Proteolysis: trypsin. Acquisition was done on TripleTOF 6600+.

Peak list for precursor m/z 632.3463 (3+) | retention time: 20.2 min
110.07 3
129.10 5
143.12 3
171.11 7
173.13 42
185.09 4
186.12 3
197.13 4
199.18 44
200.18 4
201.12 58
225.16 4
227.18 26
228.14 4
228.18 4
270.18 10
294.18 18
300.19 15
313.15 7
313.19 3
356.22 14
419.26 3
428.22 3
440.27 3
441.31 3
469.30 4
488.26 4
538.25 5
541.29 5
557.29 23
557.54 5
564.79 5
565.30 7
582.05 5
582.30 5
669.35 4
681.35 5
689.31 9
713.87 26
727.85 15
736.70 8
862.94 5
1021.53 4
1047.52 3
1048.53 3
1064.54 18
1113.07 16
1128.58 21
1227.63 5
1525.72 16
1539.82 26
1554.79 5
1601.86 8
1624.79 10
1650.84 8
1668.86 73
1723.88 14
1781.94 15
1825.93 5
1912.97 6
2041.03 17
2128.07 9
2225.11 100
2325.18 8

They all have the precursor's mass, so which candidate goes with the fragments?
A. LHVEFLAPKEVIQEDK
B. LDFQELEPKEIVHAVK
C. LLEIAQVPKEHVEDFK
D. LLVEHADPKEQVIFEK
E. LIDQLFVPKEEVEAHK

C, namely LLEIAQVPKEHVEDFK. How many b and y ions match? 1 for A, 1 for B, 13 for C, 3 for D and 3 for E.

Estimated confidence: 0.99
Ion assignments:
y2 +FK: 294.18
y4 +ED: 538.25
y9: 1128.58
y9^2+: 564.79
y10 +V: 1227.63
y12^2+ +AQ: 713.87
y13 +I: 1539.82
y14 +E: 1668.86
y15 +L: 1781.94
b2 +LL: 227.18
b3 +E: 356.22
b4 +I: 469.30
b14: 1601.86
y1-H2O: 129.10
y11-H2O^2+: 669.35
y14-H2O: 1650.84
a2: 199.18
a4: 441.31
int. IAQ: 313.19
H immonium: 110.07